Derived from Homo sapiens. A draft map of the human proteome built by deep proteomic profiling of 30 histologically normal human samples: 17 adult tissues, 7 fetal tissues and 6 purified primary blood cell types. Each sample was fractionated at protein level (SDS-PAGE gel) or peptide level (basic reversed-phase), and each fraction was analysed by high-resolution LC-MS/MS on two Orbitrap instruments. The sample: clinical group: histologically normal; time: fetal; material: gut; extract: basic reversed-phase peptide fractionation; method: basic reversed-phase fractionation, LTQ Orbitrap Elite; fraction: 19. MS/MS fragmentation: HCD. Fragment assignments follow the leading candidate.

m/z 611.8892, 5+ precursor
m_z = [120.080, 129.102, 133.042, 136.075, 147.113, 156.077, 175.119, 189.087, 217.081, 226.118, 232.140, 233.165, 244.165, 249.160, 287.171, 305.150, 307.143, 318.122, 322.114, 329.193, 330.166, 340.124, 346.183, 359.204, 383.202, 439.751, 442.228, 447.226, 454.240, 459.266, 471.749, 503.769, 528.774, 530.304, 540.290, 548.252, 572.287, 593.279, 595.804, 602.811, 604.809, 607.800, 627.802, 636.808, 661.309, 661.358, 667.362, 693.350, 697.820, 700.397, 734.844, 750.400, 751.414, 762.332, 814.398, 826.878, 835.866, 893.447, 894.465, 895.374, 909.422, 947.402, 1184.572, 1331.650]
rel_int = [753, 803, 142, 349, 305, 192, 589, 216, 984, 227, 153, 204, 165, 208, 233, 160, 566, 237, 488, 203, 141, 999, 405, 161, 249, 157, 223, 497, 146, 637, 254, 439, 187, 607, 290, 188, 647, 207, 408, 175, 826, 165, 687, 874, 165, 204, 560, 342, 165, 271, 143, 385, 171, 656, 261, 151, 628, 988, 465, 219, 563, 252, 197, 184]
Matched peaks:
y1 +R	175.119
y2 +G	232.140
y3 +N	346.183
y4 +I	459.266
y5 +A	530.304
y6 +H	667.362
y7 +M(+15.99)	814.398
y8²⁺ +K	471.749
y9²⁺ +N	528.774
y10²⁺ +S	572.287
y11²⁺ +E	636.808
y12²⁺ +I	693.350
b3 +SDH	340.124
b13²⁺	762.332
b14²⁺ +F	835.866
y7-CH4SO	750.400
y8-CH4SO²⁺	439.751
y10-CH4SO²⁺	540.290
y11-CH4SO²⁺	604.809
y11-H2O²⁺	627.802
b3-H2O	322.114
int ES-CO	189.087
int ES	217.081
int IES	330.166
imm F	120.080
Assignment: SDHPEKVNKDDEEFIESNKM(+15.99)HAINGR
Chance of being right: 0.99
Chemical formula: C127H199N39O47S; Share of listed intensity explained: 54%; Organism: Homo sapiens; Measured neutral mass: 3054.410 Da; Stretches of unproven order: S1-H3, P4-E13